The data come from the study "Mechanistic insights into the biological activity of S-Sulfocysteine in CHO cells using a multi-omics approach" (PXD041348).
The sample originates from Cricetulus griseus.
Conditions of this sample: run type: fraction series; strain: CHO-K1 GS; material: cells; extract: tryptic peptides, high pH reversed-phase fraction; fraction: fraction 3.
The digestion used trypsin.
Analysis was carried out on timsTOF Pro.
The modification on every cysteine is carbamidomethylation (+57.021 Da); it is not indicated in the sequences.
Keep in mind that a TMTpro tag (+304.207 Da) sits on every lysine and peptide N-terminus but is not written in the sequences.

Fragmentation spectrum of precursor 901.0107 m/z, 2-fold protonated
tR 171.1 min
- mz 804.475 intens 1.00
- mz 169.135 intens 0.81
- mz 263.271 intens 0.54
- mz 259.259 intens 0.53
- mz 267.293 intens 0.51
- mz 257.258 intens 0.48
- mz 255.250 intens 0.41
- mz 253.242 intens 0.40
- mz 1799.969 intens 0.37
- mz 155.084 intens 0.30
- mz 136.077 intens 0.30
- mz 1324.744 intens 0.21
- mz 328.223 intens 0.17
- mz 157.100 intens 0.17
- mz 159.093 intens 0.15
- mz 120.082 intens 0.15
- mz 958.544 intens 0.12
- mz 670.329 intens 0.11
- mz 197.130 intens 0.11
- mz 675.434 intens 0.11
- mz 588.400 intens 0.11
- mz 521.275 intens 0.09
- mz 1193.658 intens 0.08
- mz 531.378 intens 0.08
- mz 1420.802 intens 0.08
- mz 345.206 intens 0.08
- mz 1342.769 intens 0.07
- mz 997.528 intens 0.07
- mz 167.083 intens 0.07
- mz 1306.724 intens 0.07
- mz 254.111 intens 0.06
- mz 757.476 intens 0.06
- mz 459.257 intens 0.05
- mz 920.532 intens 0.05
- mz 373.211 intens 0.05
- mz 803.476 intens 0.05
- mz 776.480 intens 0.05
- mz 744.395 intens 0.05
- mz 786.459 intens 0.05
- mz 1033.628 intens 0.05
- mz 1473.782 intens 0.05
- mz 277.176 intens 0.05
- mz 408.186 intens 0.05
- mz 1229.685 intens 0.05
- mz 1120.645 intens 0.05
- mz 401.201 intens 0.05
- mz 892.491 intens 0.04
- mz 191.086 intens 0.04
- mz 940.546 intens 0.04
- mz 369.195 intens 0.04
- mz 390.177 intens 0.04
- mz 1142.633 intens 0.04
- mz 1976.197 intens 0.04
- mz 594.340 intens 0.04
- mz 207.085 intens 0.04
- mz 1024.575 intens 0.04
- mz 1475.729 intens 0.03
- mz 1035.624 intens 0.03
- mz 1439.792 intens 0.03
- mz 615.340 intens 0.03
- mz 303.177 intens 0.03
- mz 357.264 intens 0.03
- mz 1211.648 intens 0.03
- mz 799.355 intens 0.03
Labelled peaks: 328.223 = y3+ +PVL, 459.257 = y4+ +M, 997.528 = y10+, 1439.792 = y14+, 588.400 = b3+ +GLL, 675.434 = b4+ +S, 804.475 = b5+ +E, 958.544 = b7+ +PG, 1142.633 = b9+ +PS, 1229.685 = b10+ +S, 1342.769 = b11+ +L, 1473.782 = b12+ +M, 786.459 = b5-H2O+, 940.546 = b7-H2O+, 1211.648 = b10-H2O+, 1324.744 = b11-H2O+, 776.480 = a5+, 892.491 = precursor-NH3++
Proposed sequence: GLLSEPGPSSLMPVL
Match confidence: 99%
Alternatives: n/a
PTMs: only the fixed ones
Chemical formula: C75[13C]7H138N16[15N]2O24S
Calculated monoisotopic mass: 1800.0028 Da
Mass error: +2.3 ppm
Bonds covered: 9 of 14
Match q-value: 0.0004
Peptide ends: one end was not made by the enzyme
Order not fixed by the main ion series: P6-G7, P8-S9, P13-L15